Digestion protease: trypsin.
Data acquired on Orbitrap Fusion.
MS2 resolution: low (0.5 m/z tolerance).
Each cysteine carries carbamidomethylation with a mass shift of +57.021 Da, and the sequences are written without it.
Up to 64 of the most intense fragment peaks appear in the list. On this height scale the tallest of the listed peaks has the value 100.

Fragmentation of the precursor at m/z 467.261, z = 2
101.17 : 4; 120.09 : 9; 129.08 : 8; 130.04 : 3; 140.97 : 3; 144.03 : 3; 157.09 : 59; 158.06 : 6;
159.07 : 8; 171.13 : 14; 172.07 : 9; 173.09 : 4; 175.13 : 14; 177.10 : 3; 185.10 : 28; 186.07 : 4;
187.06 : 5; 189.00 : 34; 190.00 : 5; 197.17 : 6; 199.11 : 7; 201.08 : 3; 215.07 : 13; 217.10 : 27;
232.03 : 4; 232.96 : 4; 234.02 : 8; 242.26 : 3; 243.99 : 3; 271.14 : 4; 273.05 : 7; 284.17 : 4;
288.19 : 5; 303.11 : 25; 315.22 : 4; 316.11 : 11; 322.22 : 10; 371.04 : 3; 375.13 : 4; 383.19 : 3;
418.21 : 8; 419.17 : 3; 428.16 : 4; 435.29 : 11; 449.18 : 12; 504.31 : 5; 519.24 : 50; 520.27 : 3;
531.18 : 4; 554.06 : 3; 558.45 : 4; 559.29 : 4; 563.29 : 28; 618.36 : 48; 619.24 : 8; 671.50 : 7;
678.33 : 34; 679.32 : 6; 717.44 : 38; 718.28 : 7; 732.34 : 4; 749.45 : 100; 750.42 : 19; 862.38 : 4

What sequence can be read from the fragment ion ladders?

Precursor m/z 467.261, charge 2+, neutral mass 932.507 Da.

With water plus a proton (19.018) as the starting point, the y ladder from the C-terminus reads:
y1 175.13: +156.11 = R
y2 322.22: +147.09 = F
y3 435.29: +113.07 = L/I
y4 563.29: +128.00 = K/Q
y5 678.33: +115.04 = D
y6 749.45: +71.12 = A
End of the y ladder to MH+: 184.06 = a gap consistent with A + L/I, or P + S

Combined: [184.06 Da]AD(K/Q)LFR. These steps give only the mass of each gap. Leu and Ile weigh the same, so both are written L.

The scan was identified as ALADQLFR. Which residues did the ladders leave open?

The gap of 184.06 is AL, calculated 184.121.
Total: 932.508 Da calculated, 932.507 Da from the precursor.

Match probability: 0.99
Annotated peaks: 749.45 = y6; 157.09 = a2 or y1-H2O; 678.33 = y5; 185.10 = b2; 563.29 = y4; 750.42 = y6 iso1; 175.13 = y1; 435.29 = y3; 322.22 = y2; 120.09 = imm F; 418.21 = y3-NH3; 679.32 = y5 iso1; 732.34 = y6-NH3